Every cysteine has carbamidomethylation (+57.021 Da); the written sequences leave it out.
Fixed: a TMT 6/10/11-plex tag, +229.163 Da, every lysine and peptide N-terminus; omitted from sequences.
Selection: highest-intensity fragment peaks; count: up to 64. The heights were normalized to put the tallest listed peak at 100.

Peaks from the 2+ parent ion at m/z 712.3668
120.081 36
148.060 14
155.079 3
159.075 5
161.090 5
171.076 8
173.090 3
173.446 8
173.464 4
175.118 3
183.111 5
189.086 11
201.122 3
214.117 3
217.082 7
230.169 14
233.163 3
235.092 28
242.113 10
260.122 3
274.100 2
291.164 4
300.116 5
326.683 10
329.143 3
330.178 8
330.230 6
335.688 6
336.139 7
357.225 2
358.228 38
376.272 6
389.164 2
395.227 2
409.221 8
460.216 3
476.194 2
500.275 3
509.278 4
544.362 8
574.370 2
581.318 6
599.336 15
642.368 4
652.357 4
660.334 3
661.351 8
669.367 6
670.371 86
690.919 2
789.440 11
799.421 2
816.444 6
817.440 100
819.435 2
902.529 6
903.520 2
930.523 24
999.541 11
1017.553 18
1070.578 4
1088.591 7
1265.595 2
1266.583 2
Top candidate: QPGSAFISATSE
Reliability: 0.99
Chemical formula: C59[13C]4H99N14[15N]O22
Calculated monoisotopic mass: 1422.7194 Da
Matched intensity: 79%
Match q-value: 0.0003
Neutral mass: 1422.719 Da
Order taken from the database: P2-S4
Identified fragments:
Imm-F 120.081
y(1) 148.060
int. PG 155.079
int. SA 159.075
int. TS-CO 161.090
int. TS-H2O 171.076
int. AT 173.090
int. IS-H2O 183.111
int. TS 189.086
int. IS 201.122
y(2)-H2O 217.082
cleaved tag 230.169
y(2) 235.092
int. PGS 242.113
int. SAT 260.122
a(1) 330.230
y(3) 336.139
b(1) 358.228
y(4)-H2O 389.164
int. PGSAF 460.216
y(5)-H2O 476.194
b(4)-H2O 581.318
b(4) 599.336
b(5)-H2O 652.357
b(5) 670.371
a(6) 789.440
b(6)-H2O 799.421
b(6) 817.440
a(7) 902.529
b(7) 930.523
b(8)-H2O 999.541
b(8) 1017.553
b(9)-H2O 1070.578
b(9) 1088.591

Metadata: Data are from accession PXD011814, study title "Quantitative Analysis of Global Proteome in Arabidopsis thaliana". The sample analysed here came from Arabidopsis thaliana. Quantitative proteomics of Arabidopsis thaliana seedlings comparing the gr1 mutant with wild type. Samples were TMT 6-plex labelled, pooled and fractionated by high pH reverse-phase HPLC, so each run is one fraction of the mixed sample. Recorded for this sample: material: seedling. The protease here was trypsin. Tandem mass spectra were obtained on Q Exactive by means of HCD fragmentation.